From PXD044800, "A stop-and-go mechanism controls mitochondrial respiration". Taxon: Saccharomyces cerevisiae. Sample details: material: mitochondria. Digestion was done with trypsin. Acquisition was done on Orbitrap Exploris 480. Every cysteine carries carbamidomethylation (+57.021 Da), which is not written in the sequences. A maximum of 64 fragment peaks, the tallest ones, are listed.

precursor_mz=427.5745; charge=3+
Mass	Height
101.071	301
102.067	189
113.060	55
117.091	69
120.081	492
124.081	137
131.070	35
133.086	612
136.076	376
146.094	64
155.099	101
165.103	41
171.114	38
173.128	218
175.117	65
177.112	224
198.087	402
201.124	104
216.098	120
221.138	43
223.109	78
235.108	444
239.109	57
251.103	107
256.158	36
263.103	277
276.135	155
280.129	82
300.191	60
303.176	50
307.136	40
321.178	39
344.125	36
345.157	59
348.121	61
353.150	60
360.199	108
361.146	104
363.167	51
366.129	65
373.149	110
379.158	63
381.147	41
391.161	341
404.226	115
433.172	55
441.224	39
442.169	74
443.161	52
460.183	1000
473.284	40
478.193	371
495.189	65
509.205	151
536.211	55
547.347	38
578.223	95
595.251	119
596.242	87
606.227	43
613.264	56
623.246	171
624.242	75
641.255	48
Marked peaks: y3 (321.178), y5 (547.347), b2 (251.103), b3 (366.129), b3-H2O (348.121), a2 (223.109), imm. Y (136.076)
Top hit: YSDAIAIILSSK (0.80)
Neutral mass: 1279.702 Da